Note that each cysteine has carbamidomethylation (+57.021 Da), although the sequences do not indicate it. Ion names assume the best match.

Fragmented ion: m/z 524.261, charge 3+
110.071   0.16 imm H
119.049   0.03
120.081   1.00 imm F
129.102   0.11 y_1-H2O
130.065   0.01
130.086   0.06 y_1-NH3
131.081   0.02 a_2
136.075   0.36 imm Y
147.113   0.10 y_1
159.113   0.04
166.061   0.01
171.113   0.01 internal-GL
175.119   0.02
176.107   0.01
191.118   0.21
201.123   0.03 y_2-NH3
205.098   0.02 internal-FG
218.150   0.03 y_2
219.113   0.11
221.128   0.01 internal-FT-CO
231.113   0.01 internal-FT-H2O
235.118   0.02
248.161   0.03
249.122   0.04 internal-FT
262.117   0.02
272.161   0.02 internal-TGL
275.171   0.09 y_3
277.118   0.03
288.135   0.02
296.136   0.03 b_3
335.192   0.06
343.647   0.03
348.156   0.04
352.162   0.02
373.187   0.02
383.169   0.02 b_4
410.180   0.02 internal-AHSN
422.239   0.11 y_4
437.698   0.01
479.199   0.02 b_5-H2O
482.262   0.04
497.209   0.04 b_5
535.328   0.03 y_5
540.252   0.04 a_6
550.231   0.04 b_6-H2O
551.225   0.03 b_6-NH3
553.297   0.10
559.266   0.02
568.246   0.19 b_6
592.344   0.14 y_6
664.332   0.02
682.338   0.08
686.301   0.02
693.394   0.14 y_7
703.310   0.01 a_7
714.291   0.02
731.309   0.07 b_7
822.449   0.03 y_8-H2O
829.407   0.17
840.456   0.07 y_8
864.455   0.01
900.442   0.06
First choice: SAHSNAYFTGLFGAK
P(correct): 99%
Mods: none; Elemental formula: C72H103N19O21; Calculated mass: 1569.7576 Da; Matched intensity: 71%; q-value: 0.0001

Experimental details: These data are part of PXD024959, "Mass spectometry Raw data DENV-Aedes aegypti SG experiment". Species in the dataset: Aedes aegypti and Dengue virus. Proteolysis was carried out with trypsin.